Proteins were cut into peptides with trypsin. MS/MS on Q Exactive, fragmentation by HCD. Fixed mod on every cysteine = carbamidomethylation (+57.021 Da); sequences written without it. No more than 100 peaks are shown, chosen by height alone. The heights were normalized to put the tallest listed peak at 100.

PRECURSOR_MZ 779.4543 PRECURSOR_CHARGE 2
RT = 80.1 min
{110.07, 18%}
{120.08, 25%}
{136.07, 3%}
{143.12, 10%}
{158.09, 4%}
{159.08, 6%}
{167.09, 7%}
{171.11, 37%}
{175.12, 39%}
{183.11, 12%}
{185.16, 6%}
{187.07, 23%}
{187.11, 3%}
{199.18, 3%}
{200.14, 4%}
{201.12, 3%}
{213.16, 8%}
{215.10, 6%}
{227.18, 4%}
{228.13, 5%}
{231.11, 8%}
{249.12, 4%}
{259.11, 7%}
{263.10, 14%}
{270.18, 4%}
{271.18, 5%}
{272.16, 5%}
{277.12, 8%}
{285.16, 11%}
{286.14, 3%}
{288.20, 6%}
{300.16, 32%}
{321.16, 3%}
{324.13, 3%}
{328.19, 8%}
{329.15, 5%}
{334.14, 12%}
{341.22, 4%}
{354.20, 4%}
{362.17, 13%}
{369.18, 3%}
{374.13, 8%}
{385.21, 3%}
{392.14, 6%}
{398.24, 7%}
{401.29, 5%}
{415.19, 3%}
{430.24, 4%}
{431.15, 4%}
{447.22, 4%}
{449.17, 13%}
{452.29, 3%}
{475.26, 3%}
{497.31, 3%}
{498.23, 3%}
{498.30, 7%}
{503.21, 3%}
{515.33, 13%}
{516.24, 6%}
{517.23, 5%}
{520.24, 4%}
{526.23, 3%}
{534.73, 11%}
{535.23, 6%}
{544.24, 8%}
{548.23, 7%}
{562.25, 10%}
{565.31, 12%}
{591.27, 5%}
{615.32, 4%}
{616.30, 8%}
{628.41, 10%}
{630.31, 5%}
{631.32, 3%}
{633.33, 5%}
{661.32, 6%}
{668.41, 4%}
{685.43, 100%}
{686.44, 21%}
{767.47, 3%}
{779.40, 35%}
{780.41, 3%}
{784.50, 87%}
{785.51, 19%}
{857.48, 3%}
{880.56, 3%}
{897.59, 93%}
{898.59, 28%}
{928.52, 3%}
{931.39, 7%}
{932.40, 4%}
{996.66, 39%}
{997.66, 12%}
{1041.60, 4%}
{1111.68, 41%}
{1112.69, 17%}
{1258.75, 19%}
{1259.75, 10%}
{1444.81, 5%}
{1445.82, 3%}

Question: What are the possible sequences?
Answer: LGEFDVLVGINLLR, high

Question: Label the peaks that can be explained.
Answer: 120.08: immonium F; 143.12: a_2; 158.09: y_1-NH3; 159.08: internal-GE-CO; 171.11: b_2; 175.12: y_1; 185.16: internal-VL-CO; 187.07: internal-GE; 187.11: internal-DV-CO; 199.18: internal-LL-CO; 200.14: internal-IN-CO; 213.16: internal-VL; 215.10: internal-DV; 227.18: internal-LL; 228.13: internal-IN; 249.12: internal-EF-CO; 259.11: internal-EF-H2O; 263.10: internal-FD; 270.18: internal-LVG; 271.18: y_2-NH3; 272.16: a_3; 277.12: internal-EF; 285.16: internal-GIN; 288.20: y_2; 300.16: b_3; 328.19: internal-DVL; 334.14: internal-GEF; 341.22: internal-INL; 362.17: internal-FDV; 374.13: internal-EFD-H2O; 392.14: internal-EFD; 398.24: internal-GINL; 401.29: y_3; 449.17: internal-GEFD; 498.30: y_4-NH3; 515.33: y_4; 544.24: b_5-H2O; 562.25: b_5; 628.41: y_5; 633.33: a_6; 661.32: b_6; 668.41: y_6-NH3; 685.43: y_6; 686.44: y_6 M+1; 767.47: y_7-NH3; 784.50: y_7; 785.51: y_7 M+1; 880.56: y_8-NH3; 897.59: y_8; 898.59: y_8 M+1; 996.66: y_9; 997.66: y_9 M+1; 1111.68: y_10; 1112.69: y_10 M+1; 1258.75: y_11; 1259.75: y_11 M+1; 1444.81: y_13; 1445.82: y_13 M+1